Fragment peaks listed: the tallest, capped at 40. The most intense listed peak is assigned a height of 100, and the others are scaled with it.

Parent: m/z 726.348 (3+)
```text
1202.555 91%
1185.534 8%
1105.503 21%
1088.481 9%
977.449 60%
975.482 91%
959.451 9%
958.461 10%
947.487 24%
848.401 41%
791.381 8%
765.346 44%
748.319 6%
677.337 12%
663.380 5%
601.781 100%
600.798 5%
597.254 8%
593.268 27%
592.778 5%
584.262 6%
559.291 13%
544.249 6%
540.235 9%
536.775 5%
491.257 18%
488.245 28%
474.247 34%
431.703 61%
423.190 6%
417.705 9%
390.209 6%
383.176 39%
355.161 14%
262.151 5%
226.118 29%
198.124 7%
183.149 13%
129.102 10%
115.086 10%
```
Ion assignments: 262.151 y2 +SR, 390.209 y3 +Q, 491.257 y4 +T, 677.337 y5 +W, 791.381 y6 +N, 848.401 y7 +G, 977.449 y8 +E, 1105.503 y9 +Q, 1202.555 y10 +P, 601.781 y10^2, 540.235 b5, 597.254 b6 +G, 765.346 b8 +PA, 383.176 b8^2, 431.703 b9^2 +P, 975.482 b10 +I, 488.245 b10^2, 536.775 b11^2 +P, 600.798 b12^2 +Q, 1088.481 y9-17, 544.249 y9-18^2, 1185.534 y10-17, 592.778 y10-18^2, 593.268 y10-17^2, 748.319 b8-17, 423.190 b9-17^2, 947.487 a10, 198.124 int(PQ-28), 226.118 int(PQ), 355.161 int(PQE)
Rank 1: KGCNHGPAPIPQEGNWTQSR, probability 99%
Share of listed intensity explained: 87%; Precursor neutral mass: 2176.022 Da; Order not fixed by the main ion series: K1-H5, P7-A8, S19-R20

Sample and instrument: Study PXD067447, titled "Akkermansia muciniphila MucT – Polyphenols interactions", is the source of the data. Material from Akkermansia muciniphila ATCC BAA-835 was analysed. Cell pellets lysed by sonication in Tris buffer, proteins reduced, alkylated and trypsin digested; peptides analysed by nanoLC-MS/MS on an nLC1000 with an Orbitrap Exploris 480. Sample conditions: strain: MucT (ATCC BAA-835); material: cells; medium: basal medium; treatment: vehicle control; time: 21 h. The proteins underwent trypsin digestion. Instrument = Orbitrap Exploris 480; fragmentation = HCD.